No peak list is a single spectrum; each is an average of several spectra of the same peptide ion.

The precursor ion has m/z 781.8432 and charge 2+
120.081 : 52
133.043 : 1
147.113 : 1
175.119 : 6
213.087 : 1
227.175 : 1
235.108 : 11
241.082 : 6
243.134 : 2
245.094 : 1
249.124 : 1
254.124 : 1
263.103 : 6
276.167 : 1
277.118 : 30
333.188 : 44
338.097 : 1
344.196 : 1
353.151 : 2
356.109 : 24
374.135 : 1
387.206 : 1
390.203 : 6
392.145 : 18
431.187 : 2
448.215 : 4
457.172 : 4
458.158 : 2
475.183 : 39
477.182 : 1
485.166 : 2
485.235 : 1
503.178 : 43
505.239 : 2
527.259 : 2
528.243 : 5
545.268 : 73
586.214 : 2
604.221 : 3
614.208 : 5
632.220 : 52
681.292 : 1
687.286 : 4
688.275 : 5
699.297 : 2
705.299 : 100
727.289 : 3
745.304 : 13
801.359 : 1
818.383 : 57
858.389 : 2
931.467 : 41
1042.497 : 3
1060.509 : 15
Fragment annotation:
175.119 → y(1)+ +R
276.167 → y(2)+ +T
333.188 → y(3)+ +G
448.215 → y(4)+ +D
545.268 → y(5)+ +P
705.299 → y(6)+ +C(cam)
353.151 → y(6)++
818.383 → y(7)+ +L
931.467 → y(8)+ +L
1060.509 → y(9)+ +E
241.082 → b(2)+ +Q(pyro)E
356.109 → b(3)+ +D
503.178 → b(4)+ +F
632.220 → b(5)+ +E
745.304 → b(6)+ +L
858.389 → b(7)+ +L
431.187 → y(4)-NH3+
527.259 → y(5)-H2O+
528.243 → y(5)-NH3+
687.286 → y(6)-H2O+
688.275 → y(6)-NH3+
801.359 → y(7)-NH3+
1042.497 → y(9)-H2O+
338.097 → b(3)-H2O+
485.166 → b(4)-H2O+
614.208 → b(5)-H2O+
727.289 → b(6)-H2O+
213.087 → a(2)+
475.183 → a(4)+
604.221 → a(5)+
227.175 → int LL
235.108 → int DF-CO
243.134 → int EL
249.124 → int FE-CO
263.103 → int DF
277.118 → int FE
374.135 → int EDF-H2O
387.206 → int LLC(cam)
390.203 → int FEL
392.145 → int EDF
120.081 → imm F
133.043 → imm C(cam)
Peptide call: Q(pyro)EDFELLC(cam)PDGTR
Posterior probability: 99%
Other candidates: none close
Calculated mass: 1561.6719 Da
Matched intensity: 97%
Bond coverage: 11 of 12
From protein: Serotransferrin (Tf, Q921I1)
Taxon: Mus musculus

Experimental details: The sample was obtained from Mus musculus. Spectra were acquired by HCD fragmentation.